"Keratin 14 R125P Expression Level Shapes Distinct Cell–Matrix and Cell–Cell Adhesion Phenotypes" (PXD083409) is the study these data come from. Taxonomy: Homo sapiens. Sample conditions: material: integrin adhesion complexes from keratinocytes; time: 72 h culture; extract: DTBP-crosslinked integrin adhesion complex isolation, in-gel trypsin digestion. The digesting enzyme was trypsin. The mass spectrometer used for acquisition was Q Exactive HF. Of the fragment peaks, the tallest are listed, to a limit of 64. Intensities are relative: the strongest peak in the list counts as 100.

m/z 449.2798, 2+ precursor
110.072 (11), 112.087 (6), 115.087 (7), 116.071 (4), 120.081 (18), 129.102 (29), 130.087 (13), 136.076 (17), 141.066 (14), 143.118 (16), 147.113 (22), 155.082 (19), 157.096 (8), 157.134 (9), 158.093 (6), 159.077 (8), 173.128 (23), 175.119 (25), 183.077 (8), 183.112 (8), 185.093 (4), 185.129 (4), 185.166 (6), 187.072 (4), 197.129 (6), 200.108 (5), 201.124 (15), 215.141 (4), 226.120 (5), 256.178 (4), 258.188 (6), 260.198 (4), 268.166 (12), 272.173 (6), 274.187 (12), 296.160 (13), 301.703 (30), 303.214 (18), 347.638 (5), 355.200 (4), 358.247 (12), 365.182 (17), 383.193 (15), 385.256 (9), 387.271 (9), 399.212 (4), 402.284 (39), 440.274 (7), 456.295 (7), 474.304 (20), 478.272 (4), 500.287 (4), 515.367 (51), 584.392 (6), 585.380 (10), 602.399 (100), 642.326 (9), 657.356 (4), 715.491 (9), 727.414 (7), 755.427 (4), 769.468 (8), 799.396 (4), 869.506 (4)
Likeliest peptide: (-17.03)-QALSLVRK, 99%
PTMs: cyclisation to pyroglutamate on the N-terminus
Molecular formula: C40H72N12O11
Calculated monoisotopic mass: 896.5444 Da
Share of listed intensity explained: 66%
Cleavages seen: 6 of 7
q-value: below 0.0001
Precursor neutral mass: 896.545 Da
Fragment annotation: 112.09 -> imm. R-NH3 | 129.10 -> y1-H2O | 130.09 -> y1-NH3 | 147.11 -> y1 | 155.08 -> a2 | 157.13 -> internal-AL-CO | 173.13 -> internal-LS-CO | 183.08 -> b2 | 183.11 -> internal-LS-H2O | 185.13 -> internal-AL | 201.12 -> internal-LS | 256.18 -> internal-VR | 258.19 -> y4++ | 268.17 -> a3 | 296.16 -> b3 | 301.70 -> y5++ | 303.21 -> y2 | 355.20 -> a4 | 358.25 -> y6++ | 365.18 -> b4-H2O | 383.19 -> b4 | 385.26 -> y3-NH3 | 402.28 -> y3 | 440.27 -> p-H2O++ | 456.30 -> internal-SLVR | 478.27 -> b5-H2O | 515.37 -> y4 | 584.39 -> y5-H2O | 585.38 -> y5-NH3 | 602.40 -> y5 | 715.49 -> y6